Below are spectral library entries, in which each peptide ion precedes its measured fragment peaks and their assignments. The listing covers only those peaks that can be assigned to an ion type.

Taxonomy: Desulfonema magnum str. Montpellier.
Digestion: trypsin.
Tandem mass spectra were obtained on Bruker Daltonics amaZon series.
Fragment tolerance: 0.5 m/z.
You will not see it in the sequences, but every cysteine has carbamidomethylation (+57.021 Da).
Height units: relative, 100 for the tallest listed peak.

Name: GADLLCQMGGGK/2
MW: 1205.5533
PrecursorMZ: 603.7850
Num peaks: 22
243.94 10 b3
318.12 18 y4
329.26 7 a4
357.25 10 b4
442.32 7 a5
449.23 20 y5
452.26 7 b5-H2O
470.30 48 b5
482.33 7 y9++
577.35 13 y6
594.77 15 precursor-H2O++
630.28 10 b6
719.41 8 y7-H2O
737.40 100 y7
741.39 2 b7-NH3
758.44 12 b7
850.45 24 y8
889.44 11 b8
929.41 3 b9-NH3
985.56 6 b10-H2O
1003.49 5 b10
1061.56 6 y10-NH3
How sure: 99%